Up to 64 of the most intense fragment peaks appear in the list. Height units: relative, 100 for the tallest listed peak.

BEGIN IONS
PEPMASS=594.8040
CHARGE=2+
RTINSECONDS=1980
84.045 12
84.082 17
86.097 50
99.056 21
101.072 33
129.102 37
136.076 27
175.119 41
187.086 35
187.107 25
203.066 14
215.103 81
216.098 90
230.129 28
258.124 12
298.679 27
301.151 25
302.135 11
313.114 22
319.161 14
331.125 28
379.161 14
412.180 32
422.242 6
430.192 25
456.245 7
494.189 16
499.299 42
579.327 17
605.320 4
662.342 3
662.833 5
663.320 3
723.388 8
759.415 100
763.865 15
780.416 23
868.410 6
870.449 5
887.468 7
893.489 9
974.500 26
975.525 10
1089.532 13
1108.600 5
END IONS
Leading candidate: VDSQYPPVQR, 99%
Mods: none; Chemical formula: C52H81N15O17; Bond coverage: 7 of 9; Protein: Nuclear pore complex protein Nup153 (Nup153, E9Q3G8); Residues: 358-367; Residues the ladder does not order: P7-Q9
Ion assignments:
84.045 imm. Q-NH3
101.072 imm. Q
136.076 imm. Y
175.119 y1
187.107 a2
203.066 DS internal
215.103 b2
216.098 SQ internal
298.679 y5²⁺
302.135 b3
313.114 DSQ-H2O internal
331.125 DSQ internal
379.161 SQY internal
412.180 b4-H2O
422.242 PPVQ internal
430.192 b4
494.189 DSQY internal
499.299 y4
579.327 y5-NH3
759.415 y6
870.449 y7-NH3
887.468 y7
974.500 y8
1089.532 y9

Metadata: The analysed material came from Mus musculus. Experimental condition: material: nuclear extract; extract: GFP-trap immunoprecipitate. Enzyme used for proteolysis: trypsin. Fragment spectra were generated by HCD and measured on Q Exactive HF-X.